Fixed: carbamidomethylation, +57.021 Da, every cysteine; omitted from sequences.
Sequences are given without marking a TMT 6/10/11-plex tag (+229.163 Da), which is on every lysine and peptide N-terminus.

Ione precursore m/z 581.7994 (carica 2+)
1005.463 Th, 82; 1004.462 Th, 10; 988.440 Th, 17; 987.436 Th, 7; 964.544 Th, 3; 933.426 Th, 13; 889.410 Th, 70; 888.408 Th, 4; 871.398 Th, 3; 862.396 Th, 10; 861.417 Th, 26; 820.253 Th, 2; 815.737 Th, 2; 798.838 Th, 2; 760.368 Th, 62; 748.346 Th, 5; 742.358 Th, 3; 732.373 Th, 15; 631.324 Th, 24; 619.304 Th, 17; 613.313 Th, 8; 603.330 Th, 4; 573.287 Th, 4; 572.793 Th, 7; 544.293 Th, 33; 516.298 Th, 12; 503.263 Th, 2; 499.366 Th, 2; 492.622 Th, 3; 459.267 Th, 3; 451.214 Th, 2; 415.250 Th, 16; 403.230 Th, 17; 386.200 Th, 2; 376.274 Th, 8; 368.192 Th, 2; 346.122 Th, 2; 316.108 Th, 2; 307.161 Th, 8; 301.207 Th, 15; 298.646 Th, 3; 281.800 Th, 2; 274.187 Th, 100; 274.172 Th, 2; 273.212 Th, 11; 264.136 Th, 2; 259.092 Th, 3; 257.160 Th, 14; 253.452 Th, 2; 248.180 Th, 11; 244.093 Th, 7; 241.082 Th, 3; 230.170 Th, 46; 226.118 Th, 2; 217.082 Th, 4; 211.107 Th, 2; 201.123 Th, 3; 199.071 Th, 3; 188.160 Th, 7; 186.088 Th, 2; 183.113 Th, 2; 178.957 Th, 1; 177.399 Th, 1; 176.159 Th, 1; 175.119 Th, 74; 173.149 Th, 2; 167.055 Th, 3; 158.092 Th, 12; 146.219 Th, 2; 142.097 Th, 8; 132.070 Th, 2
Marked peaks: y1 (175.119); y2 (274.187); y3 (403.230); y5 (619.304); y6 (748.346); y7 (862.396); b1 (301.207); b2 (415.250); b3 (544.293); b4 (631.324); b5 (760.368); b6 (889.410); y1-NH3 (158.092); y2-NH3 (257.160); y3-NH3 (386.200); b4-H2O (613.313); b5-H2O (742.358); b6-H2O (871.398); a1 (273.212); a3 (516.298); a4 (603.330); a5 (732.373); a6 (861.417); precursor-H2O^2+ (572.793); precursor-NH3^2+ (573.287); ES-H2O internal (199.071); ES internal (217.082); EE-H2O internal (241.082); NE internal (244.093); EE internal (259.092); ESE internal (346.122); whole tag (230.170)
Suggested sequence: ANESEEVR (very high)
PTMs: only the fixed ones | Error: +1.2 ppm | Share of listed intensity explained: 73% | Backbone bonds with an ion: 7 of 7 | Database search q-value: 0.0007 | Protein match: Calpain small subunit 1 (CAPNS1, P04632) | Organism: Homo sapiens | Cleavage: one end was not made by the enzyme | Residues whose order the peaks leave open: none

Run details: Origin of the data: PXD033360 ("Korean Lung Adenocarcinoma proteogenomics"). The sample was prepared from Homo sapiens. Recorded for this sample: material: lung tissue; clinical group: never-smoker lung adenocarcinoma without EGFR or ALK alteration; extract: tryptic peptides, high-pH reversed-phase fraction, global proteome; fraction: 18. The protease here was trypsin. For these measurements the instrument was Q Exactive and fragmentation was done by HCD.